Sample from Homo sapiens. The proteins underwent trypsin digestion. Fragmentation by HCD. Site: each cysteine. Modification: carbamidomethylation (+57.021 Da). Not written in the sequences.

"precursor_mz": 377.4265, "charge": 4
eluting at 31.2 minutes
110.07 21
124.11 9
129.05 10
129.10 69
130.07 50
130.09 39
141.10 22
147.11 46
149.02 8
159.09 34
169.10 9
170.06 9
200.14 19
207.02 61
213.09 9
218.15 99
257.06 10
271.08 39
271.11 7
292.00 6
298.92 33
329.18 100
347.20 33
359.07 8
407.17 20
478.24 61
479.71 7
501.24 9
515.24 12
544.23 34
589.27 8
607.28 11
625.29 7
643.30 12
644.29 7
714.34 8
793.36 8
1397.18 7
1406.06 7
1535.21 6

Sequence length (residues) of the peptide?
Residues: 13.

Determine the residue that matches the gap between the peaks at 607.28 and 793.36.
Observed difference: 186.08. Matching residue: tryptophan (W). Residue mass: 186.08.

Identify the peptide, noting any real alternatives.
1. APDGHHVWEMEAK (prob. 99%)

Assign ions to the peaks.
imm(H)	110.07
y1-H2O	129.10
y1-NH3	130.09
a2	141.10
y1	147.11
imm(W)	159.09
b2	169.10
y2-H2O	200.14
internal PD	213.09
y2	218.15
y3-H2O	329.18
y3	347.20
internal PDGH	407.17
y4	478.24
b9++	515.24
internal PDGHH	544.23
y5-H2O	589.27
y5	607.28
internal PDGHHV	643.30
b7	714.34
y6	793.36